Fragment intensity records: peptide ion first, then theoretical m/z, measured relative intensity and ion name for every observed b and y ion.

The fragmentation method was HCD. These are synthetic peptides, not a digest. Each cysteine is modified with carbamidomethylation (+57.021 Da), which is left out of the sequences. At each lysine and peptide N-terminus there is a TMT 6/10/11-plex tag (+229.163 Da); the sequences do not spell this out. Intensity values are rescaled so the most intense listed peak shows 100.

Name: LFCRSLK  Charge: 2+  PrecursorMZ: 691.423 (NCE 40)
343.254;77 [b1]
376.276;100 [y1]
403.731;7 [b4(2+)]
446.765;9 [y5(2+)]
489.360;24 [y2]
490.323;32 [b2]
520.300;12 [y6(2+)]
576.392;53 [y3]
650.353;15 [b3]
732.493;6 [y4]
806.454;29 [b4]
892.524;10 [y5]
893.486;15 [b5]
1006.571;19 [b6]
1039.592;27 [y6]

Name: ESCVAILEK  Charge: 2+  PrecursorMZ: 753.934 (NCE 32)
359.213;58 [b1]
376.276;77 [y1]
446.245;22 [b2]
505.318;42 [y2]
606.275;51 [b3]
618.402;76 [y3]
705.344;54 [b4]
731.486;39 [y4]
776.381;100 [b5]
802.524;61 [y5]
889.465;84 [b6]
901.592;20 [y6]
1002.549;42 [b7]
1061.623;15 [y7]
1131.592;34 [b8]
1148.655;41 [y8]

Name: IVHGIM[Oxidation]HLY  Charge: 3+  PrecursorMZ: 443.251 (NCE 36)
182.081;12 [y1]
290.194;40 [b3(2+)]
295.165;6 [y2]
318.705;77 [b4(2+)]
343.254;58 [b1]
375.247;33 [b5(2+)]
432.224;5 [y3]
442.323;100 [b2]
448.765;43 [b6(2+)]
517.294;2 [b7(2+)]
579.260;1 [y4]
579.382;19 [b3]
636.403;35 [b4]
749.487;25 [b5]
896.523;11 [b6]

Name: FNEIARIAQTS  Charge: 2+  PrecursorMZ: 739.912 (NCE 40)
106.050;11 [y1]
207.098;17 [y2]
335.156;6 [y3]
377.239;45 [b1]
406.193;1 [y4]
480.777;39 [b6(2+)]
491.282;31 [b2]
537.319;6 [b7(2+)]
572.837;7 [b8(2+)]
620.324;100 [b3]
636.867;10 [b9(2+)]
675.378;5 [y6]
687.391;5 [b10(2+)]
733.408;55 [b4]
746.416;10 [y7]
804.445;26 [b5]
859.500;18 [y8]
960.546;2 [b6]
988.542;7 [y9]
1102.585;16 [y10]
1144.668;2 [b8]

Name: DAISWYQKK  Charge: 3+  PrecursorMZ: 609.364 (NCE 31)
345.197;77 [b1]
367.270;26 [y2(2+)]
376.276;68 [y1]
416.234;56 [b2]
431.300;41 [y3(2+)]
512.831;55 [y4(2+)]
529.318;53 [b3]
605.871;55 [y5(2+)]
616.350;45 [b4]
649.387;82 [y6(2+)]
705.929;43 [y7(2+)]
725.908;43 [b8(2+)]
733.534;20 [y2]
741.448;100 [y8(2+)]
802.430;38 [b5]
861.592;20 [y3]
965.493;21 [b6]
1024.656;16 [y4]
1093.552;16 [b7]
1297.767;14 [y6]

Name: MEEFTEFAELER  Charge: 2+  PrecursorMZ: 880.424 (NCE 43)
175.119;100 [y1]
304.162;13 [y2]
361.211;33 [b1]
417.246;36 [y3]
490.253;42 [b2]
546.288;5 [y4]
617.325;9 [y5]
619.296;48 [b3]
764.394;21 [y6]
766.364;28 [b4]
867.412;19 [b5]
893.436;5 [y7]
994.484;5 [y8]
996.455;45 [b6]
1141.552;5 [y9]
1143.523;9 [b7]
1214.560;3 [b8]
1270.595;4 [y10]
1343.603;3 [b9]
1399.638;4 [y11]

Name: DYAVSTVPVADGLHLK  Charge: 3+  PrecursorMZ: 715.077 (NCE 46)
313.713;12 [y3(2+)]
345.197;34 [b1]
376.276;62 [y1]
398.766;1 [y5(2+)]
489.360;53 [y2]
508.260;43 [b2]
579.298;100 [b3]
626.419;19 [y3]
678.366;43 [b4]
739.503;1 [y4]
765.398;27 [b5]
796.524;6 [y5]
866.446;13 [b6]
911.551;3 [y6]
965.514;3 [b7]
982.588;3 [y7]
1081.657;1 [y8]
1178.709;2 [y9]

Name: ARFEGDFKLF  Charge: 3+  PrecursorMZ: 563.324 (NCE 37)
166.086;12 [y1]
229.158;11 [b2(2+)]
279.170;10 [y2]
301.207;2 [b1]
302.692;2 [b3(2+)]
367.213;21 [b4(2+)]
395.724;4 [b5(2+)]
453.238;100 [b6(2+)]
457.308;2 [b2]
526.772;6 [b7(2+)]
636.428;24 [y3]
694.382;3 [y9(2+)]
705.401;14 [b8(2+)]
733.419;4 [b4]
761.943;2 [b9(2+)]
783.497;51 [y4]
790.441;5 [b5]
898.524;5 [y5]
905.468;29 [b6]
955.545;16 [y6]
1052.536;16 [b7]
1084.588;4 [y7]
1231.656;4 [y8]

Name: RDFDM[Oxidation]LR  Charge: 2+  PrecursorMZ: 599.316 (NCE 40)
175.119;100 [y1]
288.203;18 [y2]
382.200;58 [b4(2+)]
386.271;22 [b1]
435.238;12 [y3]
455.718;3 [b5(2+)]
501.298;20 [b2]
648.367;6 [b3]
697.334;2 [y5]
763.394;83 [b4]
812.361;3 [y6]

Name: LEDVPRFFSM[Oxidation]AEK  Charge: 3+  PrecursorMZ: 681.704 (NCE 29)
343.254;12 [b1]
376.276;22 [y1]
405.715;1 [y5(2+)]
470.277;14 [b6(2+)]
472.297;12 [b2]
505.318;12 [y2]
543.811;4 [b7(2+)]
576.355;19 [y3]
587.324;100 [b3]
617.345;4 [b8(2+)]
679.360;8 [y9(2+)]
686.392;33 [b4]
723.391;2 [y4]
728.895;66 [y10(2+)]
734.379;2 [b10(2+)]
786.408;7 [y11(2+)]
810.423;7 [y5]
834.419;6 [b12(2+)]
850.929;11 [y12(2+)]
957.491;5 [y6]
1104.560;4 [y7]

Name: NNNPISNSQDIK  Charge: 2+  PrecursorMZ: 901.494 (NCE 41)
344.213;54 [b1]
376.276;76 [y1]
458.256;59 [b2]
489.360;90 [y2]
572.299;100 [b3]
604.387;19 [y3]
669.352;34 [b4]
732.445;9 [y4]
782.436;19 [b5]
819.477;15 [y5]
869.468;10 [b6]
933.520;9 [y6]
983.511;7 [b7]
1020.552;20 [y7]
1070.543;3 [b8]
1133.636;3 [y8]
1198.601;1 [b9]
1230.689;12 [y9]
1313.628;7 [b10]
1344.732;1 [y10]

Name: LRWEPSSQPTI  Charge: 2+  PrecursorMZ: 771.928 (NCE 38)
132.102;5 [y1]
233.150;80 [y2]
330.202;100 [y3]
343.254;11 [b1]
456.269;9 [b5(2+)]
499.355;21 [b2]
499.785;18 [b6(2+)]
543.301;36 [b7(2+)]
607.330;90 [b8(2+)]
655.856;13 [b9(2+)]
685.435;5 [b3]
706.380;12 [b10(2+)]
729.378;10 [y7]
814.477;43 [b4]
998.562;8 [b6]
1085.594;26 [b7]
1213.653;42 [b8]

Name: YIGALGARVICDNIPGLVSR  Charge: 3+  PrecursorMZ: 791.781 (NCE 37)
175.119;52 [y1]
262.151;13 [y2]
314.692;5 [y6(2+)]
361.219;8 [y3]
393.234;59 [b1]
474.303;5 [y4]
506.318;19 [b2]
516.314;29 [b8(2+)]
531.325;7 [y5]
563.339;13 [b3]
565.848;4 [b9(2+)]
622.390;9 [b10(2+)]
628.378;76 [y6]
634.376;33 [b4]
702.405;7 [b11(2+)]
741.462;11 [y7]
747.460;25 [b5]
749.912;3 [y13(2+)]
759.919;100 [b12(2+)]
804.482;15 [b6]
813.941;7 [y15(2+)]
816.940;73 [b13(2+)]
855.505;76 [y8]
870.483;6 [y16(2+)]
873.482;37 [b14(2+)]
875.519;10 [b7]
906.001;3 [y17(2+)]
922.009;2 [b15(2+)]
934.512;33 [y18(2+)]
950.519;19 [b16(2+)]
970.532;9 [y9]
991.054;29 [y19(2+)]
1007.061;11 [b17(2+)]
1056.595;4 [b18(2+)]
1100.111;10 [b19(2+)]
1130.562;19 [y10]
1243.646;11 [y11]
1342.715;8 [y12]